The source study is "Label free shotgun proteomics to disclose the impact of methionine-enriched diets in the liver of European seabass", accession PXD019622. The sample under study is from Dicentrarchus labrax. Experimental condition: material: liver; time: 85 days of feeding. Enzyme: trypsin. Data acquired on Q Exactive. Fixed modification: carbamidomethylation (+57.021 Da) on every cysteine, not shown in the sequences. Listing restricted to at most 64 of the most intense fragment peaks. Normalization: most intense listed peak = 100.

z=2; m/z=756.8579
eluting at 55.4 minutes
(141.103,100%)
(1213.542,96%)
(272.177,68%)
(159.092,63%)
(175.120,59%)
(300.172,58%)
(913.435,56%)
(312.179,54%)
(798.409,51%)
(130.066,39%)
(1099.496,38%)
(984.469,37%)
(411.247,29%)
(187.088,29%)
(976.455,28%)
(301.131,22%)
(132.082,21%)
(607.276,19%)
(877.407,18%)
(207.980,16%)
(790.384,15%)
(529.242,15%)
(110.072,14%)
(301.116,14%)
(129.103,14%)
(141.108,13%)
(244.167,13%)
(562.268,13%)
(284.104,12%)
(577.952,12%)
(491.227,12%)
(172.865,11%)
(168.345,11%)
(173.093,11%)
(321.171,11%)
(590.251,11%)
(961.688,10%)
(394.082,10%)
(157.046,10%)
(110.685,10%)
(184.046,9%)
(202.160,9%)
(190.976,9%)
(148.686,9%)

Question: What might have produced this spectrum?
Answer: LWNDADCNLVHR
How sure: 99%

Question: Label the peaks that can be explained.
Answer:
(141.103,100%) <?>
(1213.542,96%) <y10>
(272.177,68%) <a2>
(159.092,63%) <imm(W)>
(175.120,59%) <y1>
(300.172,58%) <b2>
(913.435,56%) <y7>
(312.179,54%) <y2>
(798.409,51%) <y6>
(130.066,39%) <?>
(1099.496,38%) <y9>
(984.469,37%) <y8>
(411.247,29%) <y3>
(187.088,29%) <?>
(976.455,28%) <?>
(301.131,22%) <internal WN>
(132.082,21%) <?>
(607.276,19%) <y10 2+>
(877.407,18%) <?>
(207.980,16%) <?>
(790.384,15%) <?>
(529.242,15%) <b4>
(110.072,14%) <imm(H)>
(301.116,14%) <internal NDA>
(129.103,14%) <?>
(141.108,13%) <?>
(244.167,13%) <?>
(562.268,13%) <?>
(284.104,12%) <?>
(577.952,12%) <?>
(491.227,12%) <?>
(172.865,11%) <?>
(168.345,11%) <?>
(173.093,11%) <?>
(321.171,11%) <?>
(590.251,11%) <?>
(961.688,10%) <?>
(394.082,10%) <?>
(157.046,10%) <?>
(110.685,10%) <?>
(184.046,9%) <?>
(202.160,9%) <?>
(190.976,9%) <?>
(148.686,9%) <?>

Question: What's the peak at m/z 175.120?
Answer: For m/z 175.120, the assignment is y1: the last residue (R), charge 1+.